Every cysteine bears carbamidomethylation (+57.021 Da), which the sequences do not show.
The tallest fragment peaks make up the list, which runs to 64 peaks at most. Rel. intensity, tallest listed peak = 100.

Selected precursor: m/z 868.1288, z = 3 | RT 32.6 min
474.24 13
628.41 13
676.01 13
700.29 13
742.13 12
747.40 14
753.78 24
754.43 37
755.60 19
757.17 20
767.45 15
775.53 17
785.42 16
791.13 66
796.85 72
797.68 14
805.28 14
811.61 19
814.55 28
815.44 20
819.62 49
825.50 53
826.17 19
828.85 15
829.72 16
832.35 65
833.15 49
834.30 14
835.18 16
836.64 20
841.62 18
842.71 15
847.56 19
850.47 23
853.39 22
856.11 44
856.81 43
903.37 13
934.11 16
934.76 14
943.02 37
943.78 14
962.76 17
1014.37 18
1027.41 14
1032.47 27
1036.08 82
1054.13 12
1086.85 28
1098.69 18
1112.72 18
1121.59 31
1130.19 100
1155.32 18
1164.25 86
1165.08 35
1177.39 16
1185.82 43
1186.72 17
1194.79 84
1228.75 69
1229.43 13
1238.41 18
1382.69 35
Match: TLESTWEKPQELKEKEKLEEK [near certain]
Monoisotopic mass: 2601.3538 Da
Intensity explained: 43%
Bonds covered: 12 of 20
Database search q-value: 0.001
Protein: Transcription elongation regulator 1 (TCERG1, O14776)
Position in protein: 452-472
Species: Homo sapiens
Order taken from the database: T1-L2, P9-K13, E16-E19
What each peak is:
m/z 775.53: y6
m/z 903.37: y7 +K
m/z 1032.47: y8 +E
m/z 814.55: y13^2+
m/z 943.02: y15^2+ +EK
m/z 1036.08: y16^2+ +W
m/z 1086.85: y17^2+ +T
m/z 1130.19: y18^2+ +S
m/z 1194.79: y19^2+ +E
m/z 796.85: y19^3+
m/z 847.56: b7
m/z 850.47: b14^2+
m/z 1164.25: b19^2+
m/z 1228.75: b20^2+ +E
m/z 819.62: b20^3+
m/z 700.29: b6-H2O
m/z 841.62: b14-H2O^2+
m/z 1155.32: b19-H2O^2+
m/z 628.41: y5-H2O or y10-H2O^2+

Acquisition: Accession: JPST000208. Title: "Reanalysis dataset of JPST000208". Sample organism: Homo sapiens. Experimental condition: material: cultured cells; health: colorectal cancer; mixed cell lines: SW480 (non-metastatic) and SW620 (metastatic). The proteins underwent trypsin digestion. Spectrometer: LTQ Orbitrap Velos. MS2 resolution: low (0.5 m/z tolerance).